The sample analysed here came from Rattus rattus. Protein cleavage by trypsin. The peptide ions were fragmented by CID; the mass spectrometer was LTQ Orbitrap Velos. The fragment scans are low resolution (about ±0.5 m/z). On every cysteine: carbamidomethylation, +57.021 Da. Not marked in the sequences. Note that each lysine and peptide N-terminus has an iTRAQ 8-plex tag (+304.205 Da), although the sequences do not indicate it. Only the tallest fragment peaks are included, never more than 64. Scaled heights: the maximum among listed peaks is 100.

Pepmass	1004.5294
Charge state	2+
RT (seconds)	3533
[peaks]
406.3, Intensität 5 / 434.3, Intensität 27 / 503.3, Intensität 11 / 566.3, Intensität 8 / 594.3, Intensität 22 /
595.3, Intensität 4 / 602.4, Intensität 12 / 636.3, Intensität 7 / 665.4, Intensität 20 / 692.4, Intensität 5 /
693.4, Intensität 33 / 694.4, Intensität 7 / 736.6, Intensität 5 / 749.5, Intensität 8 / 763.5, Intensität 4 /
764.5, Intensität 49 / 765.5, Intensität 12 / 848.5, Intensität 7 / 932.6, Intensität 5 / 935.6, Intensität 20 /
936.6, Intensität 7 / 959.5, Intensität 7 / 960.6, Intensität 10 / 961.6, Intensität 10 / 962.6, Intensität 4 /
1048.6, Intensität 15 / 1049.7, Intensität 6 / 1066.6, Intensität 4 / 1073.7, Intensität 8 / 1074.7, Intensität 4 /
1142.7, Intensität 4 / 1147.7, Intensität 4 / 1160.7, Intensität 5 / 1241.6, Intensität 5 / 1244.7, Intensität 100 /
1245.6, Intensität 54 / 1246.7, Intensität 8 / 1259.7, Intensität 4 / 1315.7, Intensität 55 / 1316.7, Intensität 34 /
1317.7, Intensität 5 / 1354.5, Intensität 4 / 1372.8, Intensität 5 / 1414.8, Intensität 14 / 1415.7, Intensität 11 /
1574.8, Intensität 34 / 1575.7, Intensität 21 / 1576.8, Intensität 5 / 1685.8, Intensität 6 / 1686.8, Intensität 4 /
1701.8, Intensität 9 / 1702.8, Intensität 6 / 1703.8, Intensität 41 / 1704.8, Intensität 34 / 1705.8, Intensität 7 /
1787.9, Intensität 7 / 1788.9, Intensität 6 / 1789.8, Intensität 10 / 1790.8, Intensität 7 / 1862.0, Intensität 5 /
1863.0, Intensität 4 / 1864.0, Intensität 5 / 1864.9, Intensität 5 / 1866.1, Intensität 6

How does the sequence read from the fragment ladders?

The precursor appears at m/z 1004.5294 with charge 2+; its neutral mass is 2007.044 Da.

y-ion series, C-terminus onward, starting at 19.018 (water plus a proton):
y? 636.3: +617.3 = a gap, not read here
y? 749.5: +113.2 = L/I
y? 848.5: +99.0 = V
y? 935.6: +87.1 = S
y? 1048.6: +113.0 = L/I
y? 1147.7: +99.1 = V
y? 1244.7: +97.0 = P
y? 1315.7: +71.0 = A
y? 1414.8: +99.1 = V
y? 1574.8: +160.0 = C(+57.02)
MH+ exceeds the last y ion by 433.3, corresponding to E with the terminal +304.21

b series, N-terminal end first, starting from the mass of a proton (1.007):
b1 434.3: +433.3 = E with the terminal +304.21
b2 594.3: +160.0 = C(+57.02)
b3 693.4: +99.1 = V
b4 764.5: +71.1 = A
b6 960.6: +196.1 = a gap that could be P + V
b7 1073.7: +113.1 = L/I
b8 1160.7: +87.0 = S
b9 1259.7: +99.0 = V
b10 1372.8: +113.1 = L/I
Gap between the last b ion and the whole peptide (MH+, less water): 617.2 = a gap, not read here

From these steps alone: ECVAPVLSVL[617.3]. L is written for L/I.

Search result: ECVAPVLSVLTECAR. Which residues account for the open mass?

617.3 Da is TEC[+57.0215]AR, whose residues add up to 617.259.
The peptide's calculated mass is 2007.044 Da.

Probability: 0.99
Fragment annotation: y11 1244.7 | y12 1315.7 | y11 iso1 1245.6 | b4 764.5 | y14 1574.8 | y12 iso1 1316.7 | b3 693.4 | b1 434.3 | b2 594.3 | y14 iso1 1575.7 | a3 665.4 | y8 935.6 | y9 1048.6 | y13 1414.8 | b4 iso1 765.5 | y13 iso1 1415.7 | b6 960.6 | b7 1073.7 | a2 566.3 | y6 749.5 | b3 iso1 694.4 | y5 636.3 | y8 iso1 936.6 | y7 848.5 | y9 iso1 1049.7 | a4 736.6 | b10 1372.8 | b8 1160.7 | b9-18 1241.6 | a6 932.6 | y10 1147.7 | b8-18 1142.7 | b7 iso1 1074.7 | b9 1259.7 | b2 iso1 595.3